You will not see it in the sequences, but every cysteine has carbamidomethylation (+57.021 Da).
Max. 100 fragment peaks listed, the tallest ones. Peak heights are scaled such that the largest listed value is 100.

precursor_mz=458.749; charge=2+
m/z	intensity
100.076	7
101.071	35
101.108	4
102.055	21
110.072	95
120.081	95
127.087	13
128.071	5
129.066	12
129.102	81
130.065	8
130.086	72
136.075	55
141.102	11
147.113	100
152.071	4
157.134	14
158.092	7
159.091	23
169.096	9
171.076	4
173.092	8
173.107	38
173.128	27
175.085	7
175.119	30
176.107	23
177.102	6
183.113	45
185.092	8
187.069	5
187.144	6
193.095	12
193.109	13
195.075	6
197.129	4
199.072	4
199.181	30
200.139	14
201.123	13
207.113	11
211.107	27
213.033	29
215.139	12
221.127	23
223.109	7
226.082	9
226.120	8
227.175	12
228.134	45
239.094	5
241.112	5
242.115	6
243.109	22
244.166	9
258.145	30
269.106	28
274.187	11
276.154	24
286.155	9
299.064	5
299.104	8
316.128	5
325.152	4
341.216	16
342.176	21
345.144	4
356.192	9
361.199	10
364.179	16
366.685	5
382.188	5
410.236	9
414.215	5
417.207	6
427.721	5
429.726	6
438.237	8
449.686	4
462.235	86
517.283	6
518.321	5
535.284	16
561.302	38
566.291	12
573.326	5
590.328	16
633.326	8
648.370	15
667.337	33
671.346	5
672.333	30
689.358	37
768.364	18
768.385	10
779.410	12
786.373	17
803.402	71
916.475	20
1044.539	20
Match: LNQVWEK - almost certain
Monoisotopic mass: 915.4814 Da | Species: Danio rerio
Ion assignments: y1 +K 147.11, y2 +E 276.15, y3 +W 462.24, y4 +V 561.30, y5 +Q 689.36, y6 +N 803.40, b2 +LN 228.13, b3 +Q 356.19, y1-H2O 129.10, y1-NH3 130.09, y2-H2O 258.15, y5-H2O 671.35, y5-NH3 672.33, y6-NH3 786.37, b2-NH3 211.11, b4-NH3 438.24, a2 200.14, int. NQV 342.18, int. QVW 414.22, Imm-Q 101.07, Imm-K 101.11, Imm-E 102.06, Imm-W 159.09

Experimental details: organism=Danio rerio. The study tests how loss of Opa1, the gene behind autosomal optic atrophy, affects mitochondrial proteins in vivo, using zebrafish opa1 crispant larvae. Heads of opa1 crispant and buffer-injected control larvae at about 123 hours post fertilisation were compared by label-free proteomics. Conditions of this sample: material: larval heads. Digestion protease: trypsin. Instrument | Q Exactive. Charge deconvolution was applied to those fragments whose charge was readable.